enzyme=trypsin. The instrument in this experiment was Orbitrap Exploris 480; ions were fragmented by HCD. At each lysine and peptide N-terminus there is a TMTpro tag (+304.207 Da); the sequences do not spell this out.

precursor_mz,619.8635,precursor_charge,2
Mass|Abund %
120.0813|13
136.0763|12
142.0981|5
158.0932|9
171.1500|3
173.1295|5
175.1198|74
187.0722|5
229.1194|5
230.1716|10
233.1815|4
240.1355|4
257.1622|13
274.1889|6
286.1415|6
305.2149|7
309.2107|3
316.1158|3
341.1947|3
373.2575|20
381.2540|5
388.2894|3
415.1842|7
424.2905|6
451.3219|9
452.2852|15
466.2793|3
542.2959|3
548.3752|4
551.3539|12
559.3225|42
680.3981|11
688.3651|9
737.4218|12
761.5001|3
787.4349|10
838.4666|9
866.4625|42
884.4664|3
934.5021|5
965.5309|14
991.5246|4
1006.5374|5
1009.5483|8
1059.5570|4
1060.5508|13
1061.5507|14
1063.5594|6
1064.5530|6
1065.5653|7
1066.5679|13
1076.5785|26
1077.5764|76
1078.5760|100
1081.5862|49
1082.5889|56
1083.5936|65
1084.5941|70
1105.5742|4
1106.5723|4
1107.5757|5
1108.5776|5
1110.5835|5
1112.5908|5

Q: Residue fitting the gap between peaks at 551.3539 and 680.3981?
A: A residue mass of 129.0426, that of glutamate (E), matches the observed gap of 129.0442.

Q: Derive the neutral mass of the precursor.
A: 1237.712 Da, where the mass equals 2 times (m/z − 1.00728).

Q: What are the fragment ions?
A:
F immonium 120.08
y1-NH3 158.09
y1 175.12
y2-NH3 257.16
y2 274.19
internal-VEG 286.14
intact tag 305.21
internal-EGE 316.12
y3 373.26
internal-VEGE 415.18
a1 424.29
b1 452.29
y5-NH3 542.30
b2 551.35
y5 559.32
b3 680.40
y6 688.37
b4 737.42
y7 787.43
a5 838.47
b5 866.46
b6 965.53

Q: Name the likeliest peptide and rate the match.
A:
- FVEGEVVR: 90%

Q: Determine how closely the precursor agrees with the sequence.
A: theoretical_mz=619.8568; error=+10.7 ppm.

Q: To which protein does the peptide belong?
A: Delta(14)-sterol reductase LBR (Lbr, Q3U9G9), residues 6 to 13.

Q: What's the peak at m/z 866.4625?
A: m/z: 866.4625 | Ion: b5 | Description: the first 5 residues (FVEGE), charge 1+

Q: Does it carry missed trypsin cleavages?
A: No site was missed.